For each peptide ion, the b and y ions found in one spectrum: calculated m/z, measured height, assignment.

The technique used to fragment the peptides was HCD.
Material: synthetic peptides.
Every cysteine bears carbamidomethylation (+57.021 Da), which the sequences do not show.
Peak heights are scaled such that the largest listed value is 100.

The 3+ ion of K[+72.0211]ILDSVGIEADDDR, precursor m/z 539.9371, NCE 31
175.119 (100.0%) y1
271.663 (7.3%) b4(2+)
290.146 (95.1%) y2
296.122 (8.8%) y5(2+)
314.207 (31.2%) b2
315.179 (25.9%) b5(2+)
405.173 (44.1%) y3
495.230 (33.1%) y9(2+)
520.200 (29.9%) y4
542.318 (7.5%) b4
591.237 (96.0%) y5
629.350 (27.1%) b5
709.344 (4.0%) y13(2+)
720.279 (97.2%) y6
722.346 (2.4%) b13(2+)
728.419 (13.6%) b6
785.440 (36.7%) b7
890.385 (12.6%) y8
898.524 (11.7%) b8
989.453 (1.5%) y9
1191.512 (0.9%) y11

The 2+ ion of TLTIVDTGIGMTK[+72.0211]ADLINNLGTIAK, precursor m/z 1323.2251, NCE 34
147.113 (9.4%) y1
215.139 (100.0%) b2
218.150 (28.0%) y2
316.187 (97.7%) b3
331.234 (11.1%) y3
429.271 (18.5%) b4
432.282 (8.5%) y4
489.303 (44.8%) y5
528.339 (9.8%) b5
602.387 (19.3%) y6
643.366 (12.3%) b6
716.430 (17.0%) y7
801.435 (9.3%) b8
830.473 (68.4%) y8
943.557 (27.5%) y9
1056.641 (17.6%) y10
1171.668 (20.9%) y11
1242.705 (25.5%) y12
1442.821 (14.2%) y13
1543.869 (16.3%) y14
1674.909 (6.9%) y15
1731.931 (16.5%) y16

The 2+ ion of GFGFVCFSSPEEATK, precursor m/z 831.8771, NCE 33
147.113 (13.4%) y1
205.097 (44.6%) b2
248.160 (10.8%) y2
262.119 (62.3%) b3
319.198 (17.2%) y3
381.187 (45.8%) y7(2+)
409.187 (21.5%) b4
448.240 (15.8%) y4
508.255 (7.6%) b5
577.283 (2.5%) y5
578.253 (2.5%) y10(2+)
668.286 (1.7%) b6
674.336 (73.5%) y6
761.368 (33.0%) y7
848.400 (62.2%) y8
989.419 (2.0%) b9
995.468 (57.1%) y9
1155.499 (100.0%) y10
1254.567 (39.8%) y11
1458.657 (5.0%) y13

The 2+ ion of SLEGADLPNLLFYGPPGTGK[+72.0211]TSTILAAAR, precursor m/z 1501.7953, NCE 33
175.119 (8.0%) y1
201.123 (7.3%) b2
246.156 (8.2%) y2
317.193 (10.2%) y3
330.166 (4.3%) b3
387.187 (3.4%) b4
388.230 (15.0%) y4
458.225 (4.6%) b5
501.314 (17.3%) y5
573.251 (16.0%) b6
614.398 (4.4%) y6
686.336 (9.8%) b7
708.396 (2.8%) y14(2+)
715.446 (4.9%) y7
756.923 (17.7%) y15(2+)
785.433 (2.7%) y16(2+)
802.478 (8.5%) y8
897.431 (5.5%) b9
903.526 (11.0%) y9
1010.515 (13.9%) b10
1103.642 (3.8%) y10
1123.599 (5.0%) b11
1159.131 (2.3%) y22(2+)
1160.663 (16.9%) y11
1261.711 (5.8%) y12
1270.668 (2.8%) b12
1318.733 (8.7%) y13
1415.785 (19.4%) y14
1512.838 (84.0%) y15
1569.859 (100.0%) y16
1732.923 (44.8%) y17
1879.991 (33.7%) y18
1993.075 (13.2%) y19